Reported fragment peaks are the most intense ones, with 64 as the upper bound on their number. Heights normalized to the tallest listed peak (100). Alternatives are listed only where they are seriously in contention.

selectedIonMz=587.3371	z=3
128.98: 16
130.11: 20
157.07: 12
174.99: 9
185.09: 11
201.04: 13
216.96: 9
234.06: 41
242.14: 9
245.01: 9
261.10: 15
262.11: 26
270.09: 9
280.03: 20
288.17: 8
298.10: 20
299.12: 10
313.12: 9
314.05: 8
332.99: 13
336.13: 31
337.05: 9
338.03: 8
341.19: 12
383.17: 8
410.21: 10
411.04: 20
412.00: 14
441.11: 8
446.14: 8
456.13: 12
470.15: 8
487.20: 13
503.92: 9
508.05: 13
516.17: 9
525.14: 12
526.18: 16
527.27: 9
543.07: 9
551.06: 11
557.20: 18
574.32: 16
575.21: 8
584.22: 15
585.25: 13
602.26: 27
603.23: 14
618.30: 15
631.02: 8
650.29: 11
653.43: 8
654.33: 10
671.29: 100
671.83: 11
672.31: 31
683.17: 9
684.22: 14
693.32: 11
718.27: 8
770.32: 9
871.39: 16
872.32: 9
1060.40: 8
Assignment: NFALGVVSTTVPSLLNK
Probability: 99%
Molecular formula: C80H134N20O24
Monoisotopic mass: 1758.9880 Da
Precursor error: +0.8 ppm
Matched intensity: 46%
From protein: Monooxygenase, FAD-binding (Tery_2172, Q113C0)
Organism: Trichodesmium erythraeum
Measured neutral mass: 1758.989 Da
Explained peaks:
y1-H2O 128.98
a2 234.06
b2-NH3 245.01
y2 261.10
b2 262.11
y5++ 288.17
b3 332.99
y6++ 336.13
b4 446.14
y4-NH3 470.15
y4 487.20
y5-NH3 557.20
y5 574.32
y5 iso1 575.21
b6-H2O 584.22
b6 602.26
b6 iso1 603.23
y6-NH3 654.33
y6 671.29
y7 or b8-H2O 770.32
y8 871.39
y8 iso1 872.32

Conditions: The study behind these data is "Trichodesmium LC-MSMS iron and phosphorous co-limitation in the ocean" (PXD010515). The sample derives from Trichodesmium erythraeum IMS101. Conditions of this sample: strain: IMS101. Cleaved with trypsin. Tandem mass spectra were obtained on Orbitrap Fusion. Fragment m/z values are accurate only to about 0.5.